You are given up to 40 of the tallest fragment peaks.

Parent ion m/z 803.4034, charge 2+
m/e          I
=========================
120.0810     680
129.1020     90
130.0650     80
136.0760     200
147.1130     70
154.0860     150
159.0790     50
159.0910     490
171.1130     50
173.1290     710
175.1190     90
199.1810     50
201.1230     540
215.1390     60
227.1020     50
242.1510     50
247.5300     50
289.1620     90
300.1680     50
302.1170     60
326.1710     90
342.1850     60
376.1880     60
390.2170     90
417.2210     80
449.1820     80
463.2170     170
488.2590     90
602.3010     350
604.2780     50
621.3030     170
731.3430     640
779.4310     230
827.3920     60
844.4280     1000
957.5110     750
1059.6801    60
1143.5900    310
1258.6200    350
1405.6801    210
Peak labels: y1 at 175.1190 | y2 at 289.1620 | y3 at 417.2210 | y4 at 488.2590 | y5 at 602.3010 | y6 at 731.3430 | y7 at 844.4280 | y8 at 957.5110 | y9 at 1143.5900 | y10 at 1258.6200 | y11 at 1405.6801 | b2 at 201.1230 | b4 at 463.2170 | y10-17^2 at 621.3030 | a2 at 173.1290 | int WL at 300.1680 | int LFD at 376.1880 | int FDW at 449.1820 | F immonium at 120.0810 | W immonium at 159.0910
Possible identities:
* SLFDWLLENAQNR [high, 99%]
Molecular formula: C72H108N20O22; Mass error: -1.5 ppm; Matched intensity: 81%; Bond coverage: 11 of 12; Protein: A kinase anchor protein 11 (Akap11, E9Q777)

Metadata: organism=Mus musculus. Sample details: material: brain. The proteins underwent trypsin digestion. These spectra were measured on Q Exactive.